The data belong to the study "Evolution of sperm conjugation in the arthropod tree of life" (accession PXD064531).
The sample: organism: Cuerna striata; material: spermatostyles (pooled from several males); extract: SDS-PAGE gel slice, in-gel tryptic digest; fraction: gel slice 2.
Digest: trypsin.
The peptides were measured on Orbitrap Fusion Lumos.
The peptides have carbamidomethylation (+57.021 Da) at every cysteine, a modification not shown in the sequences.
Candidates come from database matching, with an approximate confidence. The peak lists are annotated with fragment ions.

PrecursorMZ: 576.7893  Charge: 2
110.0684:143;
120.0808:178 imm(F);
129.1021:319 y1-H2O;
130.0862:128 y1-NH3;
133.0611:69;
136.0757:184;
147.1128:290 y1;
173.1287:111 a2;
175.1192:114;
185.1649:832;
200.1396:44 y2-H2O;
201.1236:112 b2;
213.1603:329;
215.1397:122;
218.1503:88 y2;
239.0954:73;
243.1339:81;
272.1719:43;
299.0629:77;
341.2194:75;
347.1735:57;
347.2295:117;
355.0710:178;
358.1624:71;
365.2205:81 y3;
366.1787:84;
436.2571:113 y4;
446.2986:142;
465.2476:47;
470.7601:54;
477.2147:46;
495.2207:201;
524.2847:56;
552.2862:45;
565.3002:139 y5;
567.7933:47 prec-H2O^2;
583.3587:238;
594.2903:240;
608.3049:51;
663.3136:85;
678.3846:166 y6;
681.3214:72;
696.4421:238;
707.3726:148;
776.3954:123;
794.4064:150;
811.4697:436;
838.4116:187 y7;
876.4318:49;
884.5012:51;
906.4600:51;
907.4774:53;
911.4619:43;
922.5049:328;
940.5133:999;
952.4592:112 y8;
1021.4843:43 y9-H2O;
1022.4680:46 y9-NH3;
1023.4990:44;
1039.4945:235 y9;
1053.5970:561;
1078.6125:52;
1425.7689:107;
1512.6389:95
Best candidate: LSNCLEAFAK
Assignment confidence: high, 99%
Mods: only the fixed ones; Chemical formula: C50H81N13O16S; Theoretical neutral mass: 1151.5645 Da; Error: -0.4 ppm; Bond coverage: 9 of 9; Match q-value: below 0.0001